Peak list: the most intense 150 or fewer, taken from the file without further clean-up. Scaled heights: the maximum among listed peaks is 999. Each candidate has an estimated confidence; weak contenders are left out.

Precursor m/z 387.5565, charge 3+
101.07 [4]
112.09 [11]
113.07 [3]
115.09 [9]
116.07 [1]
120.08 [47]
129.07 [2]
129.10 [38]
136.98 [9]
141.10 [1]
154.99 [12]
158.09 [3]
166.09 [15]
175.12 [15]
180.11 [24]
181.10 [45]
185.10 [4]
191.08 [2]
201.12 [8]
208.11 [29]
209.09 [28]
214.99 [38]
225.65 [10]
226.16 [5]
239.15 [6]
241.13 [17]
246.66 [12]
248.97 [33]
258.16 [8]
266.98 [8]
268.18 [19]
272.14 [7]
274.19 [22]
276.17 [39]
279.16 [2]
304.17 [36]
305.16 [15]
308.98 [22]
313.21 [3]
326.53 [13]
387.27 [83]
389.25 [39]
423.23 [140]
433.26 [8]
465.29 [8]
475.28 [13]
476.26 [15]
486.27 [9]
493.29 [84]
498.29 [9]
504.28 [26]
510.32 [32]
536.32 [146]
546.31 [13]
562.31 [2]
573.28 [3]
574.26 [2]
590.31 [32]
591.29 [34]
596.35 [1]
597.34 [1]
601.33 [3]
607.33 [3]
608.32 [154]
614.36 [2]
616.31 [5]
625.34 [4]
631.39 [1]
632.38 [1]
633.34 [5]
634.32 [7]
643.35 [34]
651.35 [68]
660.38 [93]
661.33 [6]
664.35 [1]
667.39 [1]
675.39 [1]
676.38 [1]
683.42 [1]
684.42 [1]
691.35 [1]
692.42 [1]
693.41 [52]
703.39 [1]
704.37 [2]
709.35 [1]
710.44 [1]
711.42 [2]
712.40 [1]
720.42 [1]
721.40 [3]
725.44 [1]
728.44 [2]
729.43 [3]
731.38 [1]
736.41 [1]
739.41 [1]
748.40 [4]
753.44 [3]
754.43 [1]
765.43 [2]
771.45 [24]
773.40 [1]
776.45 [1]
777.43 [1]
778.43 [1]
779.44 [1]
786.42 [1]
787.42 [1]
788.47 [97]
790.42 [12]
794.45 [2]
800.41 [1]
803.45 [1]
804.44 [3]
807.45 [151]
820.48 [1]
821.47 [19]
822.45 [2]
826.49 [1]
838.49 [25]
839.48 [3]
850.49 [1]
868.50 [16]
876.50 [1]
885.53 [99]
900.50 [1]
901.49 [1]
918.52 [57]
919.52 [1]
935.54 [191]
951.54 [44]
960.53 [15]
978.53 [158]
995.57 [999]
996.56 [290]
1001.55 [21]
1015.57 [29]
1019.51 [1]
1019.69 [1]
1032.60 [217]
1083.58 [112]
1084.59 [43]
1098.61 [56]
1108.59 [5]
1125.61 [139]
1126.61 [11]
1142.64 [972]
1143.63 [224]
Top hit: QPKRDLTRF (0.99)
Mods: none
Chemical formula: C51H85N17O14
Theoretical neutral mass: 1159.6462 Da
Error: +1.3 ppm
Share of listed intensity explained: 44%
Backbone bonds with an ion: 8 of 8
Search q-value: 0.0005
Source protein: Large ribosomal subunit protein eL8 (RPL7A, P62424)
Position in protein: 46-54
Residues whose order the peaks leave open: none
Peak labels:
- 166.09: y1
- 423.23: y3
- 536.32: y4
- 651.35: y5
- 807.45: y6
- 935.54: y7
- 1032.60: y8
- 510.32: b4
- 625.34: b5
- 839.48: b7
- 995.57: b8
- 498.29: b8^2
- 305.16: y2-NH3
- 633.34: y5-H2O
- 634.32: y5-NH3
- 790.42: y6-NH3
- 918.52: y7-NH3
- 1015.57: y8-NH3
- 208.11: b2-H2O
- 209.09: b2-NH3
- 493.29: b4-NH3
- 246.66: b4-H2O^2
- 607.33: b5-H2O
- 608.32: b5-NH3
- 304.17: b5-H2O^2
- 720.42: b6-H2O
- 721.40: b6-NH3
- 821.47: b7-H2O
- 822.45: b7-NH3
- 101.07: a1
- 597.34: a5
- 226.16: internal PK
- 258.16: internal TR
- 272.14: internal RD
- 486.27: internal RDLT
- 711.42: internal PKRDLT
- 112.09: immonium R-NH3
- 120.08: immonium F
- 919.52: y7-NH3+i

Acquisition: Experimental condition: organism: Homo sapiens infected with Mycobacterium bovis BCG; strain: THP-1; material: macrophage-like cells (PMA-differentiated); treatment: infection with BCG-GFP; extract: HLA class I-bound peptides (W6/32 immunoprecipitation); fraction: pooled even HPLC fractions. Measurement was carried out with no protease digestion. The data come from Orbitrap Fusion Lumos.